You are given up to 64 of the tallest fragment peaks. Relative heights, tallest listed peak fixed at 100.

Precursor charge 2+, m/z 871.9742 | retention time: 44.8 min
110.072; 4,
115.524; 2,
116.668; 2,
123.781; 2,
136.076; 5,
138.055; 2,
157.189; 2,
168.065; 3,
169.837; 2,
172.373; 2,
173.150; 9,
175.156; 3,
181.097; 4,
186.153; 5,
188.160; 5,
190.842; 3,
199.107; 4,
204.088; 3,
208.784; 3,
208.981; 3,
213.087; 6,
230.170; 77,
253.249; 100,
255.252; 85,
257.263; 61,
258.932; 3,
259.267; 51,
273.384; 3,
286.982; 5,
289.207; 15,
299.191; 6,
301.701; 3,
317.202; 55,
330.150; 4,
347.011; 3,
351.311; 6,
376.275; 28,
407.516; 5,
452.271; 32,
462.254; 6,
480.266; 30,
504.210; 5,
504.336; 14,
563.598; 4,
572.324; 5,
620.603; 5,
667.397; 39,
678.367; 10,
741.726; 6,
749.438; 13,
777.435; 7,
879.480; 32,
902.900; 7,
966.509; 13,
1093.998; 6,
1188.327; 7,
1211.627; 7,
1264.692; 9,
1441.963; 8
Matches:
- [TMT6plex]-SYPTVSPDYQK[TMT6plex] - 99%
Formula: C74[13C]8H125N15[15N]2O24 | Intensity explained: 45% | Species: Pisum sativum | Order not shown by the fragments: P3-T4, P7-D8
Peak assignments: Imm-Y at 136.076 | cleaved tag at 230.170 | a1 at 289.207 | b1 at 317.202 | y1 at 376.275 | a2 at 452.271 | b2-H2O at 462.254 | b2 at 480.266 | internal PDYQ at 504.210 | y2 at 504.336 | y3 at 667.397 | b4 at 678.367 | a5 at 749.438 | b5 at 777.435 | y5 at 879.480 | y6 at 966.509

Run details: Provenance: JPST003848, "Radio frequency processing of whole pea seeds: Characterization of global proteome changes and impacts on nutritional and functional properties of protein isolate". The sample originates from Lathyrus oleraceus subsp. oleraceus. The sample: material: seed protein isolate. Proteins were proteolysed with trypsin. MS/MS acquired on Q Exactive.